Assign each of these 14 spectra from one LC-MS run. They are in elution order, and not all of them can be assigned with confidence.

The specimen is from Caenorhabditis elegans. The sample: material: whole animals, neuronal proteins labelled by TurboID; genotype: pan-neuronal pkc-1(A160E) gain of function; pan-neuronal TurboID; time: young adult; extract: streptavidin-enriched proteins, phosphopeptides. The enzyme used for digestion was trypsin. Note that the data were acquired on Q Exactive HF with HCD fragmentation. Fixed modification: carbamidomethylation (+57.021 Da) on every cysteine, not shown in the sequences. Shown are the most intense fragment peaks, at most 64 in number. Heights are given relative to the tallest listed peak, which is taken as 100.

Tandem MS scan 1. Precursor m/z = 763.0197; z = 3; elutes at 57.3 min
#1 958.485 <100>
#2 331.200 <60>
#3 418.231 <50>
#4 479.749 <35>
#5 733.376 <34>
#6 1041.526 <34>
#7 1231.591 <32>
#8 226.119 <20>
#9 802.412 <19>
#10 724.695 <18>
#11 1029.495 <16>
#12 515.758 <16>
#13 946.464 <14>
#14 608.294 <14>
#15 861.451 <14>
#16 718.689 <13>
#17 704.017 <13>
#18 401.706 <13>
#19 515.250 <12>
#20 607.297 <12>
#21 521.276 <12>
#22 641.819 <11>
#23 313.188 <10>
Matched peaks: 226.119 internal PQ, 313.188 y3-H2O, 331.200 y3, 401.706 b7++, 418.231 y4, 479.749 y9++, 515.250 b10-H2O++, 733.376 y7, 802.412 b7, 946.464 b9, 958.485 y9, 1029.495 b10-H2O, 1041.526 y10-H3PO4, 1231.591 b12-H3PO4
Proposed peptide: KRTESEASGTTT[+79.9663]PQSEVSPSK [0.45]; alternatively KRTESEASGT[+79.9663]TTPQSEVSPSK [0.25]; alternatively KRTESEAS[+79.9663]GTTTPQSEVSPSK [0.10]; alternatively KRTESEASGTT[+79.9663]TPQSEVSPSK [0.05]; alternatively none of these [0.15]
Too few site-determining ions to place the modification firmly.
From protein: SAP domain-containing protein (acin-1, P91156)

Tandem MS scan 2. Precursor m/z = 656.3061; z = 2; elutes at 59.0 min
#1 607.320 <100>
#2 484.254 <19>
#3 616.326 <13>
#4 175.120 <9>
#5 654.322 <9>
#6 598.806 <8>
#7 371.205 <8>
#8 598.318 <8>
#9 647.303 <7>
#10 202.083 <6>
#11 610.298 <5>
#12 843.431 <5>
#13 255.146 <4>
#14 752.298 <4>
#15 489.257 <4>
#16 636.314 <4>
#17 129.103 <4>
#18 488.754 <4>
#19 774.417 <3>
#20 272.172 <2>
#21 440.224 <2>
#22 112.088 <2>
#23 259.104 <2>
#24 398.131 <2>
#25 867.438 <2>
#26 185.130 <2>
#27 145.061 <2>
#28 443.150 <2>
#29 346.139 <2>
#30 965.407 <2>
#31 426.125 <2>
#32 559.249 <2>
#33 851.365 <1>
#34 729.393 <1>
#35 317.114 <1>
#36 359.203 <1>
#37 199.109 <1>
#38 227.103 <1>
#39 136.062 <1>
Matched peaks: 112.088 immonium R-NH3, 145.061 internal GS, 175.120 y1, 255.146 y2-NH3, 272.172 y2, 359.203 y3, 371.205 b3, 440.224 b4-H3PO4, 607.320 parent-H3PO4++, 647.303 parent-H2O++, 774.417 y8, 843.431 y9-H3PO4
Proposed peptide: RVDS[+79.9663]ATGSVSPR [0.85]; alternatively none of these [0.15]
Elemental formula: C49H87N18O22P | Monoisotopic mass: 1310.5980 Da | Precursor error: -0.3 ppm | Share of listed intensity explained: 57% | From protein: pantothenate kinase (pnk-1, H2KYP7) | Residues whose order the peaks leave open: R1-D3, A5-V9

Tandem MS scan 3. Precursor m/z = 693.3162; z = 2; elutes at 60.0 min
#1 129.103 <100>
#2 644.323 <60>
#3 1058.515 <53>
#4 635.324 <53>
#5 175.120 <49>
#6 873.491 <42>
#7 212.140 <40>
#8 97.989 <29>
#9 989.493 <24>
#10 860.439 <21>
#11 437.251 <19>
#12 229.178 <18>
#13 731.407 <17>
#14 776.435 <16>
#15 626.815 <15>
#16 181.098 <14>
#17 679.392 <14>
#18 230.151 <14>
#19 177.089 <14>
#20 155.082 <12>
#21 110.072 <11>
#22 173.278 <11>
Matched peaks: 175.120 y1, 212.140 b2-H2O, 230.151 b2, 731.407 y7, 989.493 y9, 1058.515 y10-H3PO4
Proposed peptide: KTS[+79.9663]EESSPTAIR [0.90]
Elemental formula: C53H93N16O25P | Monoisotopic mass: 1384.6235 Da | Precursor error: -4.1 ppm | Share of listed intensity explained: 30% | From protein: Exchange factor for Arf-6 (efa-6, G5EET6) | Residues whose order the peaks leave open: K1-T2, S6-I11

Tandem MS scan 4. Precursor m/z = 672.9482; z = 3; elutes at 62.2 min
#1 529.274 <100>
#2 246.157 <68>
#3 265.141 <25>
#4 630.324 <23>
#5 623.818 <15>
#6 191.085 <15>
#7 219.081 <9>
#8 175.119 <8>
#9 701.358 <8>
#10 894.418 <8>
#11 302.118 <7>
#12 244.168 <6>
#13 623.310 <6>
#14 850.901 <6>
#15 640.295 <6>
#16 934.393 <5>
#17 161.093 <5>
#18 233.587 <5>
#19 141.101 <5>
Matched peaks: 175.119 y1, 191.085 a2, 219.081 b2, 246.157 y2, 265.141 y5++, 302.118 b3-H2O, 529.274 y5, 630.324 y6, 640.295 parent-H3PO4+++, 701.358 y7, 850.901 y16-H3PO4++, 894.418 y17-H3PO4++, 934.393 b8
Proposed peptide: MSTVDREDS[+79.9663]TNATPADAR [0.55]; alternatively MSTVDREDST[+79.9663]NATPADAR [0.30]; alternatively MST[+79.9663]VDREDSTNATPADAR [0.05]
Too few site-determining ions to place the modification firmly.
From protein: RAVE complex protein Rav1 C-terminal domain-containing protein (rbc-1, A0A4V0IKJ4)

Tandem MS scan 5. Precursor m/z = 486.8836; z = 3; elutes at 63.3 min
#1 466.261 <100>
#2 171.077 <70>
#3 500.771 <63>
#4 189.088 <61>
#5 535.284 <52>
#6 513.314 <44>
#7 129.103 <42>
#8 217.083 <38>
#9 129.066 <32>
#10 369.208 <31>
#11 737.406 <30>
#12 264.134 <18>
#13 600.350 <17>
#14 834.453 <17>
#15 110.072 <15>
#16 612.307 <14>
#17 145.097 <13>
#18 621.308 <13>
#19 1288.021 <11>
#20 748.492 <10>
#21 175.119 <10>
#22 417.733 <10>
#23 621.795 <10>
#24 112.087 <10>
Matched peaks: 110.072 immonium H, 112.087 immonium R-NH3, 175.119 y1, 189.088 a2, 217.083 b2, 369.208 y6++, 417.733 y7++, 466.261 y8++, 500.771 y9-H3PO4++, 513.314 y4, 600.350 y5, 621.795 y11++, 737.406 y6, 834.453 y7
Proposed peptide: TDGSS[+79.9663]PPHSPQLR [0.98]
Elemental formula: C57H92N19O24P | Monoisotopic mass: 1457.6300 Da | Precursor error: -0.7 ppm | Share of listed intensity explained: 62% | From protein: Phosphofurin acidic cluster sorting protein 2 (pacs-1, Q95QA3) | Residues whose order the peaks leave open: T1-D2, G3-S5, P10-L12

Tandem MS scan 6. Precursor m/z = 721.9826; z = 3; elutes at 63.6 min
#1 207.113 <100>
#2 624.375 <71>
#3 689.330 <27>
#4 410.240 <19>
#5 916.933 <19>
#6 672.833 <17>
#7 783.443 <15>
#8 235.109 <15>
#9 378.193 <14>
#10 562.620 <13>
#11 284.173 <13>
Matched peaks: 207.113 y3++, 235.109 b2, 284.173 y2, 689.330 parent-H3PO4+++, 783.443 y6
Proposed peptide: SFDS[+79.9663]PHASEQSQIEKEHK [0.40]; alternatively SFDSPHASEQS[+79.9663]QIEKEHK [0.10]; alternatively SFDSPHAS[+79.9663]EQSQIEKEHK [0.10]; alternatively none of these [0.40]
Too few site-determining ions to place the modification firmly.

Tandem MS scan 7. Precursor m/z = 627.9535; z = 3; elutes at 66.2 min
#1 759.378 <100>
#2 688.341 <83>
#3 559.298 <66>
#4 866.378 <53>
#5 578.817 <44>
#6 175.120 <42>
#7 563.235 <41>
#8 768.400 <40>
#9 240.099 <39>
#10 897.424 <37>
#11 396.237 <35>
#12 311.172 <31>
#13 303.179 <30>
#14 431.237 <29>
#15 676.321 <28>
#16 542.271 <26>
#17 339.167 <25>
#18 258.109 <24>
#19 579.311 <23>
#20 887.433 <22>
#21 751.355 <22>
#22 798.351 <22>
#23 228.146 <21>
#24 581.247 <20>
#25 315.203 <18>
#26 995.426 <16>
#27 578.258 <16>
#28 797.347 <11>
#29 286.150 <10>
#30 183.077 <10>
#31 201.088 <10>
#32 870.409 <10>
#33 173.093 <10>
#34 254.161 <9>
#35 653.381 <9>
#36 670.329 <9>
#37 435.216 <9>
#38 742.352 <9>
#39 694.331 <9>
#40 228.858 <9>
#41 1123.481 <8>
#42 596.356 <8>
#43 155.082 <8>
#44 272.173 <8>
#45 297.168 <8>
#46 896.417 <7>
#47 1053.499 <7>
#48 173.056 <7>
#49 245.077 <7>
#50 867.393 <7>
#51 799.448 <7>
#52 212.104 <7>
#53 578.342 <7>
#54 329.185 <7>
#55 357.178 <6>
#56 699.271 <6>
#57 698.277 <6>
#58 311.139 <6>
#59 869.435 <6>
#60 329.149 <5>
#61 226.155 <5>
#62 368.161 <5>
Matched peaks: 173.056 internal GD, 173.093 internal AE-CO, 175.120 y1, 183.077 internal AE-H2O, 201.088 internal AE, 228.146 b2, 240.099 internal EQ-H2O, 245.077 internal DE, 258.109 internal EQ, 286.150 y2-NH3, 297.168 b3-H3PO4, 303.179 y2, 311.139 internal EQA-H2O, 329.149 internal EQA, 396.237 b4-H3PO4, 431.237 y3, 435.216 y7-H2O++, 542.271 y4-NH3, 559.298 y4, 563.235 b5-H2O, 581.247 b5, 596.356 b6-H3PO4, 653.381 b7-H3PO4, 670.329 y5-H2O, 676.321 b6-H2O, 688.341 y5, 694.331 b6, 742.352 y6-NH3, 751.355 b7, 759.378 y6, 768.400 b8-H3PO4, 866.378 b8, 869.435 y7-H2O, 870.409 y7-NH3, 887.433 y7, 995.426 b9, 1123.481 b10
Proposed peptide: RAS[+79.9663]VSLGDEQAEQQQR [0.99]
Elemental formula: C71H121N26O32P | Monoisotopic mass: 1880.8378 Da | Precursor error: +0.5 ppm | Share of listed intensity explained: 72% | From protein: IntraMembrane Protease (IMPAS) family (imp-3, A0A0K3AUD2) | Residues whose order the peaks leave open: R1-A2, S3-S5

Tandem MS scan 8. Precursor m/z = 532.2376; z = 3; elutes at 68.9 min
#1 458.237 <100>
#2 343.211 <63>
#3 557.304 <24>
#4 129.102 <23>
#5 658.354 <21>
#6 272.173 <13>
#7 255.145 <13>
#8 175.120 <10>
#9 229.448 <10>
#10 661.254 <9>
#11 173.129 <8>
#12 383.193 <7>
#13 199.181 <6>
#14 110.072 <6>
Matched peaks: 175.120 y1, 255.145 y2-NH3, 272.173 y2, 343.211 y3, 383.193 b4-H3PO4, 458.237 y4, 557.304 y5, 658.354 y6
Proposed peptide: T[+79.9663]PTTPTEETVDAPR [0.60]; alternatively TPTT[+79.9663]PTEETVDAPR [0.25]; alternatively TPT[+79.9663]TPTEETVDAPR [0.10]
Too few site-determining ions to place the modification firmly.

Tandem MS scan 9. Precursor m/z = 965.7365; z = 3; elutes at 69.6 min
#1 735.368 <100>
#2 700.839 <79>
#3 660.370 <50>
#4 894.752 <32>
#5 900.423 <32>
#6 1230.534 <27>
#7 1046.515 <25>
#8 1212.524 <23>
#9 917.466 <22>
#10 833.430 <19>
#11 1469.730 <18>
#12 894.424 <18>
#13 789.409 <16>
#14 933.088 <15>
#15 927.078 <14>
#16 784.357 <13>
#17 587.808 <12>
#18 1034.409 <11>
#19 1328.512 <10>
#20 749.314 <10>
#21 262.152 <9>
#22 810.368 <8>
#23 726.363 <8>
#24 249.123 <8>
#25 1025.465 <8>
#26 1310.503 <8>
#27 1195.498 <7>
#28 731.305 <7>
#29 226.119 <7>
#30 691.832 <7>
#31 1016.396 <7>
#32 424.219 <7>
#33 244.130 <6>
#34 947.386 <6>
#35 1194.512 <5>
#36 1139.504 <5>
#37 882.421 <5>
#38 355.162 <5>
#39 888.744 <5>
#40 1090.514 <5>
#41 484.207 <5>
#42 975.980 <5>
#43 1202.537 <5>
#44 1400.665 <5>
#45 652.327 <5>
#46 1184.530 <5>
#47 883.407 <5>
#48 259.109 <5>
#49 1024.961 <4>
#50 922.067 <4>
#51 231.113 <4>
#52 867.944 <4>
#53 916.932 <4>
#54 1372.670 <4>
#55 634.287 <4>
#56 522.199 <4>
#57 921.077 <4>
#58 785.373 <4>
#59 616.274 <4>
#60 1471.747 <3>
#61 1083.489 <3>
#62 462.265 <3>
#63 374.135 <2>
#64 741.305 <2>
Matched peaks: 244.130 internal DK, 249.123 a2, 259.109 b2-H2O, 262.152 y2, 355.162 internal QEP, 374.135 b3-H2O, 462.265 y4, 484.207 internal EQEP, 522.199 internal PS[+79.9663]EK, 587.808 y10++, 616.274 b5-H2O, 634.287 b5, 652.327 y11++, 660.370 y6, 731.305 b6-H2O, 735.368 y13-H3PO4++, 749.314 b6, 784.357 y13++, 789.409 y7, 833.430 y15-H3PO4++, 882.421 y15++, 916.932 y16-H3PO4++, 917.466 y8, 933.088 parent-H3PO4+++, 947.386 b8-H2O, 1024.961 y18-H3PO4++, 1025.465 y18-H3PO4++ isotope, 1034.409 b9-H3PO4, 1046.515 y9, 1139.504 y20-H3PO4++, 1230.534 b11-H3PO4, 1310.503 b11-H2O, 1328.512 b11, 1372.670 y12-H3PO4, 1469.730 y13-H3PO4
Proposed peptide: EFDKNDSES[+79.9663]PVPS[+79.9663]EKEQEPTTVSR [0.95]; alternatively EFDKNDS[+79.9663]ESPVPS[+79.9663]EKEQEPTTVSR [0.05]
Too few site-determining ions to place the modification firmly.
Elemental formula: C114H181N31O53P2 | Monoisotopic mass: 2894.1896 Da | Precursor error: -0.7 ppm | Share of listed intensity explained: 59% | From protein: AO13 ankyrin (unc-44, Q17343) | Residues whose order the peaks leave open: E1-N5, S7-S9, P10-V11, P12-S13, P19-T20, T21-V22, S23-R24

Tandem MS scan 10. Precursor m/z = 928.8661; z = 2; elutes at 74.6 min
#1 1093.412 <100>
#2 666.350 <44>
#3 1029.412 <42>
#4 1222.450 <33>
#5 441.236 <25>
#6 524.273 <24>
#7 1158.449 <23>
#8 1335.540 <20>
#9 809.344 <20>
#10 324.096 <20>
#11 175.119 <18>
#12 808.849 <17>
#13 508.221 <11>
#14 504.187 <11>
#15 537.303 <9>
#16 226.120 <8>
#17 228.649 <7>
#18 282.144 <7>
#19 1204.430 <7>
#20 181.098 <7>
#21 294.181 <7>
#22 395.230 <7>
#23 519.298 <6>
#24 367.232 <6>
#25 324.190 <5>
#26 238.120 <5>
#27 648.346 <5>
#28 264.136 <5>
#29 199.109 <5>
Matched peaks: 175.119 y1, 181.098 internal PT-H2O, 199.109 internal PT, 226.120 b3-H3PO4, 324.096 b3, 441.236 internal PTLE, 504.187 b5-H2O, 508.221 y4, 537.303 b6-H3PO4, 666.350 b7-H3PO4, 808.849 y14-H3PO4++, 809.344 y14-H3PO4++ isotope, 1029.412 y9-CH4SO, 1093.412 y9, 1158.449 y10-CH4SO, 1222.450 y10, 1335.540 y11
Proposed peptide: AAT[+79.9663]PTLEPDEEDAM[+15.9949]DR [0.90]
Elemental formula: C71H114N19O35PS | Monoisotopic mass: 1855.7183 Da | Precursor error: -0.4 ppm | Share of listed intensity explained: 82% | From protein: Putative stoned B-like protein (unc-41, P90761) | Residues whose order the peaks leave open: A1-T3, P4-T5, P8-D12, A13-D15

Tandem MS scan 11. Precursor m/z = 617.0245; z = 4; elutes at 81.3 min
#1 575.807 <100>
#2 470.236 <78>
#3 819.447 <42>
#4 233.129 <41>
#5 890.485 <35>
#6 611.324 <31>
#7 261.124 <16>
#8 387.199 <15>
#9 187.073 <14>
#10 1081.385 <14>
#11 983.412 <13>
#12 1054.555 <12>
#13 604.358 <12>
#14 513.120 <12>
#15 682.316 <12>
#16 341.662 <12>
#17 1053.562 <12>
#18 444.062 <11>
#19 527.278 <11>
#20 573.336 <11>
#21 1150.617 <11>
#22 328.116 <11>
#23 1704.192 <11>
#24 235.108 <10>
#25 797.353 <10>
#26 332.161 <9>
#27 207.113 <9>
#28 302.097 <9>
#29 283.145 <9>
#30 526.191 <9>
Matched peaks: 187.073 internal GE, 207.113 internal YA-CO, 233.129 internal PY-CO, 235.108 internal YA, 261.124 internal PY, 302.097 internal DGE, 328.116 internal PDD, 332.161 internal YAP, 341.662 b6-H3PO4++, 387.199 b3, 470.236 b4-H3PO4, 527.278 y10++, 575.807 y11++, 604.358 y5, 611.324 y12++, 682.316 b6-H3PO4, 819.447 y8, 890.485 y9, 983.412 b9-H3PO4, 1081.385 b9
Proposed peptide: RTET[+79.9663]PDDGEYAPYAGTGPGFRK [0.98]
Elemental formula: C104H154N29O39P | Monoisotopic mass: 2464.0696 Da | Precursor error: -0.3 ppm | Share of listed intensity explained: 82% | From protein: Protein cab-1 (cab-1, Q93249) | Residues whose order the peaks leave open: R1-E3, T4-E9, G15-G17, P18-K22

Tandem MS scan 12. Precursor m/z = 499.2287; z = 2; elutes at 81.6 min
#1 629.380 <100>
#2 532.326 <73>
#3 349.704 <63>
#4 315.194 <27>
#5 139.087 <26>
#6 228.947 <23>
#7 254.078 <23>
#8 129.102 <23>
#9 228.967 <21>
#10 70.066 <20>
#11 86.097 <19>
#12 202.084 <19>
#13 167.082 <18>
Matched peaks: 70.066 immonium P, 86.097 immonium L/I, 202.084 b2, 315.194 y5++, 349.704 y6-H3PO4++, 532.326 y4, 629.380 y5
Proposed peptide: SNS[+79.9663]PPIFR [0.90]
Elemental formula: C41H65N12O15P | Monoisotopic mass: 996.4430 Da | Precursor error: -0.1 ppm | Share of listed intensity explained: 70% | From protein: Desumoylating isopeptidase 1 homolog (F36D4.5, H2KZK4) | Residues whose order the peaks leave open: S1-N2, P5-R8

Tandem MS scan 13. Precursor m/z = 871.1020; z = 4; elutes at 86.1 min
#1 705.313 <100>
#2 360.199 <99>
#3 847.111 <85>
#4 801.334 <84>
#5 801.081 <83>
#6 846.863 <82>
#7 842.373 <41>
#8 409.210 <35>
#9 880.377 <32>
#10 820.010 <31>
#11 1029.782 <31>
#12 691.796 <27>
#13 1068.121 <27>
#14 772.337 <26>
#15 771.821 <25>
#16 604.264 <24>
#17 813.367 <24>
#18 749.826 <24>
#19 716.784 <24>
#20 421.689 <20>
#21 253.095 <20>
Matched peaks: 253.095 a2, 360.199 y3, 409.210 b4-H3PO4, 421.689 y7++, 604.264 y5, 705.313 y6, 771.821 y13++, 801.081 y27++++, 801.334 y27++++ isotope, 842.373 y7
Proposed peptide: S[+79.9663]IPEIHTS[+79.9663]PSEEQQSEHFESAEHTEDQGR [0.15]; alternatively SIPEIHTS[+79.9663]PSEEQQS[+79.9663]EHFESAEHTEDQGR [0.10]; alternatively SIPEIHTS[+79.9663]PSEEQQSEHFES[+79.9663]AEHTEDQGR [0.05]; alternatively SIPEIHTS[+79.9663]PS[+79.9663]EEQQSEHFESAEHTEDQGR [0.05]; alternatively none of these [0.65]
Too few site-determining ions to place the modification firmly.

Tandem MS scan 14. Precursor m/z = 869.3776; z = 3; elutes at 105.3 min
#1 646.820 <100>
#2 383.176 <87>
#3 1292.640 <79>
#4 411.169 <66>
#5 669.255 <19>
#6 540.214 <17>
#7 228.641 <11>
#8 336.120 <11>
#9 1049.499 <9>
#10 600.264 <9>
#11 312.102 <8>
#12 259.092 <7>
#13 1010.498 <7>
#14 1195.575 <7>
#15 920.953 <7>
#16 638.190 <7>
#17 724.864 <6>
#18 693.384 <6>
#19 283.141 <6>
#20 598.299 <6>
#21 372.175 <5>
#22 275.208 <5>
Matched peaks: 259.092 internal EE, 275.208 y2, 283.141 internal PGQ, 312.102 b3-H3PO4, 336.120 internal DYG, 372.175 internal EEL, 411.169 b4-H3PO4, 540.214 b5-H3PO4, 598.299 y11++, 600.264 internal PGQTTD, 638.190 b5, 646.820 y12++, 669.255 b6-H3PO4, 693.384 y6, 724.864 y14++, 1010.498 y9, 1049.499 y19++, 1195.575 y11, 1292.640 y12
Proposed peptide: [-17.0265]-QMS[+79.9663]VEELDYGVPGQTTDTTTDKK [0.90]
Elemental formula: C106H169N26O46PS | Monoisotopic mass: 2605.1143 Da | Precursor error: -1.3 ppm | Share of listed intensity explained: 78% | From protein: Nucleolar protein 16 (CELE_F49E2.5, A0A4V0IKJ7) | Residues whose order the peaks leave open: Q1-V4, E6-Y9, G10-V11, G13-Q14, T15-D17, T18-D21